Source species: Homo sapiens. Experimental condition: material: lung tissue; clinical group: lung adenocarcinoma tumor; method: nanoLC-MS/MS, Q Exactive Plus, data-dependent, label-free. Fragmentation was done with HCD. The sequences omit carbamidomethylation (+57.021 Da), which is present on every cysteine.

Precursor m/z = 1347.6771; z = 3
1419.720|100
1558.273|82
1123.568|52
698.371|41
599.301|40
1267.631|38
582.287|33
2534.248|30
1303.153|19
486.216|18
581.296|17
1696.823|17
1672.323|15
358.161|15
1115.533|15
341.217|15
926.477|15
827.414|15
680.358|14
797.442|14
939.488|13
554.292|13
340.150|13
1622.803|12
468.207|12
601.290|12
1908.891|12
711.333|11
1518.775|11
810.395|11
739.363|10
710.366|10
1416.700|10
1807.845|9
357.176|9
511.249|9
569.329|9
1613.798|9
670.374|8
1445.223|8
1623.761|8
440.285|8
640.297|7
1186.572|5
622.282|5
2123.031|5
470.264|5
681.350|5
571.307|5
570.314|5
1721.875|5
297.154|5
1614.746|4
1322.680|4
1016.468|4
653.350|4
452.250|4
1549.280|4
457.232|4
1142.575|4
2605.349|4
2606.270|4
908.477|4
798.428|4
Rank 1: EEVQLVVEPEGGAVAPGGTVTLTCEVPAQPSPQIHWMK (very high, 99%)
Precursor mass error: +1.8 ppm
Matched intensity: 82%
Backbone bonds with an ion: 19 of 37
Taxon: Homo sapiens
Measured neutral mass: 4040.009 Da
Ions assigned: 601.290 (y4); 939.488 (y7); 1123.568 (y9); 1322.680 (y11); 1419.720 (y12); 710.366 (y12 2+); 1518.775 (y13); 1807.845 (y15); 1908.891 (y16); 2123.031 (y18); 2534.248 (y23); 1267.631 (y23 2+); 1303.153 (y24 2+); 1416.700 (y27 2+); 1445.223 (y28 2+); 1558.273 (y30 2+); 1622.803 (y31 2+); 1672.323 (y32 2+); 1721.875 (y33 2+); 358.161 (b3); 486.216 (b4); 599.301 (b5); 698.371 (b6); 797.442 (b7); 926.477 (b8); 1549.280 (y30-H2O 2+); 1613.798 (y31-H2O 2+); 340.150 (b3-H2O); 468.207 (b4-H2O); 581.296 (b5-H2O); 582.287 (b5-NH3); 680.358 (b6-H2O); 681.350 (b6-NH3); 908.477 (b8-H2O); 571.307 (a5); 670.374 (a6); 297.154 (internal PAQ); 341.217 (internal VQL); 357.176 (internal EVQ); 440.285 (internal VQLV); 470.264 (internal EVQL); 511.249 (internal PEGGAV)